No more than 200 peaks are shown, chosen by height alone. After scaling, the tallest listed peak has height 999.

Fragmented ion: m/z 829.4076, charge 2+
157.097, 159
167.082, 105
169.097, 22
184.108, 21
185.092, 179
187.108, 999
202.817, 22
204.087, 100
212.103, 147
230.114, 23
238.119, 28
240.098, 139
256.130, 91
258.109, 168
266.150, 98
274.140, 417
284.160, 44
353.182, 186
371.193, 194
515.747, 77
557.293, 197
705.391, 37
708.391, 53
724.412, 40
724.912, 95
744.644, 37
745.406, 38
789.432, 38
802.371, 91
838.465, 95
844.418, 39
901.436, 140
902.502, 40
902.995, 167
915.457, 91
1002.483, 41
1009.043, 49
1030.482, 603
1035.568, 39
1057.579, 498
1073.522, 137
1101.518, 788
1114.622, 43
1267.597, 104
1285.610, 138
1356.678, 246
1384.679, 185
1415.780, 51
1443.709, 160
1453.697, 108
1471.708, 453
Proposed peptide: ADGREVSSVEAPSVSPA (90%)
Modifications: none
Precursor error: +3.1 ppm
Explained intensity: 72%
Cleavages seen: 7 of 16
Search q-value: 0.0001
Neutral mass: 1656.801 Da
Residues the ladder does not order: A1-S8, P12-S13, P16-A17
Peak assignments:
ion	m/z
y2	187.11
y3	274.14
y6	557.29
b8	802.37
b9	901.44
b10	1030.48
b10++	515.75
b11	1101.52
b13	1285.61
b14	1384.68
b15	1471.71
y2-H2O	169.10
y3-H2O	256.13
b13-H2O	1267.60
b15-H2O	1453.70
a10	1002.48
a11	1073.52
a14	1356.68
a15	1443.71
internal-PS-CO	157.10
internal-PS-H2O	167.08
internal-PS	185.09
internal-PSV-H2O	266.15
internal-PSV	284.16
internal-PSVS	371.19

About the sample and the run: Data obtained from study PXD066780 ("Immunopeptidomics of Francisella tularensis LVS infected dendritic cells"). Enzyme field: none; sample not digested. Which instrument? Q Exactive.